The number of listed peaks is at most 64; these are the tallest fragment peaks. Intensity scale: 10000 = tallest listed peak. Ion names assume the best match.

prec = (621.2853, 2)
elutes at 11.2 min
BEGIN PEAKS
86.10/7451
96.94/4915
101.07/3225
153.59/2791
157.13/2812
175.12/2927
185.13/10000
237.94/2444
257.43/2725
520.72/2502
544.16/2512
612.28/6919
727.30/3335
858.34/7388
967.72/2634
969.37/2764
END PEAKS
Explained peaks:
86.10	immonium L/I
101.07	immonium Q
157.13	a(2)
175.12	y(1)
185.13	b(2)
612.28	y(6)
727.30	y(7)
858.34	y(8)
969.37	y(9)-NH3
Likeliest peptide: IAAQMDGGGHER
How sure: high
Mods: none
Elemental formula: C49H80N18O18S
Calculated monoisotopic mass: 1240.5619 Da
Mass error: -4.7 ppm
Organism: Nitrospira moscoviensis
Residues the ladder does not order: I1-A2, A3-Q4, G7-E11

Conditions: The sample under study is from Nitrospira moscoviensis. Sample conditions: run type: fraction series; strain: M-1; genome: NZ_CP011801.1; material: cells; medium: NOB mineral salts medium with nitrite; setting: membrane bioreactor, steady state; extract: soluble protein fraction, high pH reversed-phase fractionated; fraction: high pH fraction 2. The protein sample was treated with trypsin for digestion. Instrument = Q Exactive.